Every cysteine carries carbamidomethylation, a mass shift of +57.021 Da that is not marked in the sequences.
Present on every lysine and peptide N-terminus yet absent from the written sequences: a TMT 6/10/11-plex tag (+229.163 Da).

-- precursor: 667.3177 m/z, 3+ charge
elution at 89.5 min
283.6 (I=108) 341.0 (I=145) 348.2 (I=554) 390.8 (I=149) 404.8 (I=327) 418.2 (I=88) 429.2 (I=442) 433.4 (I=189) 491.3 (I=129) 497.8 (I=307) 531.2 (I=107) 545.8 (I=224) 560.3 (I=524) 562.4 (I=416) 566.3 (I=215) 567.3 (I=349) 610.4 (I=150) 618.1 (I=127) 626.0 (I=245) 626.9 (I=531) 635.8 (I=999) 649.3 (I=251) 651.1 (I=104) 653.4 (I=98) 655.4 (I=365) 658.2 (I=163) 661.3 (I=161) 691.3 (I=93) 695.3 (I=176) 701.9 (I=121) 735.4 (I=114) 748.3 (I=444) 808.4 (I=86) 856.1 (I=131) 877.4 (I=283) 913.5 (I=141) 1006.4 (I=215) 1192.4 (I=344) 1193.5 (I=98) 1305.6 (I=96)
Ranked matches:
  AQHEIGEEEGCLQDR, very high, 99%
Mods: only the fixed ones; Elemental formula: C78[13C]4H131N24[15N]O31S; Monoisotopic mass: 1998.9268 Da; Precursor mass error: +2.2 ppm; Bond coverage: 14 of 14; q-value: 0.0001; Order not fixed by the main ion series: none
What each peak is:
283.6 (I=108)[b3^2] 341.0 (I=145)[?] 348.2 (I=554)[b4^2] 390.8 (I=149)[?] 404.8 (I=327)[b5^2] 418.2 (I=88)[y3] 429.2 (I=442)[b2] 433.4 (I=189)[b6^2] 491.3 (I=129)[?] 497.8 (I=307)[b7^2] 531.2 (I=107)[y4] 545.8 (I=224)[?] 560.3 (I=524)[?] 562.4 (I=416)[b8^2] 566.3 (I=215)[b3] 567.3 (I=349)[y14^3] 610.4 (I=150)[?] 618.1 (I=127)[?] 626.0 (I=245)[?] 626.9 (I=531)[b9^2] 635.8 (I=999)[?] 649.3 (I=251)[?] 651.1 (I=104)[?] 653.4 (I=98)[y11^2] 655.4 (I=365)[b10^2] 658.2 (I=163)[?] 661.3 (I=161)[parent-18^3] 691.3 (I=93)[y5] 695.3 (I=176)[b4] 701.9 (I=121)[?] 735.4 (I=114)[b11^2] 748.3 (I=444)[y6] 808.4 (I=86)[b5] 856.1 (I=131)[b13^2] 877.4 (I=283)[y7] 913.5 (I=141)[b14^2] 1006.4 (I=215)[y8] 1192.4 (I=344)[y10] 1193.5 (I=98)[y10 13C] 1305.6 (I=96)[y11]

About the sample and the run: Organism of origin: Rattus norvegicus. Conditions of this sample: strain: Han Wistar (RjHan:WI); time: 12 weeks on diet; diet: CDAA and CSAA animals mixed in one TMT plex. Proteins were subjected to digestion with trypsin. For these measurements the instrument was Orbitrap Fusion Lumos and fragmentation was done by CID. Low-resolution MS/MS; allow 0.5 m/z on fragment masses.